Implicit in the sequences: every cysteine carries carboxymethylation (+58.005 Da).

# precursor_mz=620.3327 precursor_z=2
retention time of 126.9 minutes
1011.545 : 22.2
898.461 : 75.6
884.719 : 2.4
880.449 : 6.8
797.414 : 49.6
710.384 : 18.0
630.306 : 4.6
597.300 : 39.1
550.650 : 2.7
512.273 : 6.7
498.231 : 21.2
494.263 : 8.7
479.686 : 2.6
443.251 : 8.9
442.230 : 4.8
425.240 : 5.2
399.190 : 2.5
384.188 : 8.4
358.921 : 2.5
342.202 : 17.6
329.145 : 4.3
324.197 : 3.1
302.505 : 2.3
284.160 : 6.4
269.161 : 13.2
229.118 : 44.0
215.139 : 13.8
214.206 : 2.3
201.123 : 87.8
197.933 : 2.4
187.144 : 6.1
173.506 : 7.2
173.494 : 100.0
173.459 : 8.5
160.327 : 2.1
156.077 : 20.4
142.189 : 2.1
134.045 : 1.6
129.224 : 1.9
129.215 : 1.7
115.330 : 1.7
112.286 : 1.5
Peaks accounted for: 156.077 y1 +H | 269.161 y2 +L | 384.188 y3 +D | 498.231 y4 +N | 597.300 y5 +V | 710.384 y6 +I | 797.414 y7 +S | 898.461 y8 +T | 1011.545 y9 +I | 229.118 b2 +DI | 342.202 b3 +I | 443.251 b4 +T | 880.449 y8-H2O | 425.240 b4-H2O | 512.273 b5-H2O | 201.123 a2 | 187.144 internal IT-CO | 215.139 internal IT | 329.145 internal VND | 442.230 internal IVND
Peptide call: DIITSIVNDLH 99%
Formula: C54H90N14O19; Monoisotopic mass: 1238.6507 Da; Backbone bonds with an ion: 9 of 10; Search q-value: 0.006; Precursor neutral mass: 1238.651 Da; Specificity: one end was not made by the enzyme

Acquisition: Sampled organism(s): Sus scrofa. Sample details: material: small intestinal submucosa; treatment: decellularized (commercial). The proteins were cleaved with trypsin. For these measurements the instrument was Orbitrap Fusion.